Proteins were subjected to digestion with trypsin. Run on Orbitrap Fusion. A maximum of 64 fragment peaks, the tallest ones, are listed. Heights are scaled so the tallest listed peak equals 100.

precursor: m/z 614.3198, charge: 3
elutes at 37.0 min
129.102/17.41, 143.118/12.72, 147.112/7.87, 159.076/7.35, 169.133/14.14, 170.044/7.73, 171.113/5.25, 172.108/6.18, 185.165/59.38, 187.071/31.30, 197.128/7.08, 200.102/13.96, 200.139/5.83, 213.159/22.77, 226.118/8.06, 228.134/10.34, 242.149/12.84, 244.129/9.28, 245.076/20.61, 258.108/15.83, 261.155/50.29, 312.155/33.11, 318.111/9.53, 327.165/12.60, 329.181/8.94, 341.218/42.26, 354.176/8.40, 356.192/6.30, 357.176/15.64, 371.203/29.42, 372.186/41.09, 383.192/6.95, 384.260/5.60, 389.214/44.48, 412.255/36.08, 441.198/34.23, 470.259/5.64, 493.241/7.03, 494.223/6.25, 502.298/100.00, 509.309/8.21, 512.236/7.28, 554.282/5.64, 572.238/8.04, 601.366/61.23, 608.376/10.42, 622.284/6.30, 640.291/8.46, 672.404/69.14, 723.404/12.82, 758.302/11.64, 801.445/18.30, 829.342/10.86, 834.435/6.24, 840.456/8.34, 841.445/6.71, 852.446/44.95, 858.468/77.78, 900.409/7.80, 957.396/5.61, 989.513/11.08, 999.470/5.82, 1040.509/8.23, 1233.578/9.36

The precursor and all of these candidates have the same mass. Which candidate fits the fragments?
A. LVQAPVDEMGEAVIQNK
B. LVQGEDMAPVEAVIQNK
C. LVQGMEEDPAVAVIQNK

LVQAPVDEMGEAVIQNK, listed as A. Matching b and y ions: 18 for A, 10 for B and 8 for C.

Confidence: firm
Ions assigned: y(1) +K (147.112) | y(2) +N (261.155) | y(3) +Q (389.214) | y(4) +I (502.298) | y(5) +V (601.366) | y(6) +A (672.404) | y(7) +E (801.445) | y(8) +G (858.468) | y(9) +M (989.513) | y(11) +DE (1233.578) | b(2) +LV (213.159) | b(3) +Q (341.218) | b(4) +A (412.255) | b(5) +P (509.309) | b(6) +V (608.376) | b(7) +D (723.404) | b(8) +E (852.446) | b(10) +MG (1040.509) | y(1)-H2O (129.102) | y(2)-NH3 (244.129) | y(3)-H2O (371.203) | y(3)-NH3 (372.186) | y(8)-H2O (840.456) | y(8)-NH3 (841.445) | b(8)-H2O (834.435) | a(2) (185.165) | a(4) (384.260) | internal AV-CO (143.118) | internal GE-CO (159.076) | internal PV-CO (169.133) | internal AV (171.113) | internal QA-CO (172.108) | internal GE (187.071) | internal PV (197.128) | internal QA (200.102) | internal VQ-CO (200.139) | internal VQ (228.134) | internal IQ (242.149) | internal DE (245.076) | internal GEA (258.108) | internal PVD (312.155) | internal EMG (318.111) | internal IQN (356.192) | internal GEAV (357.176) | internal APVD (383.192) | internal PVDE (441.198) | internal PVDEM (572.238)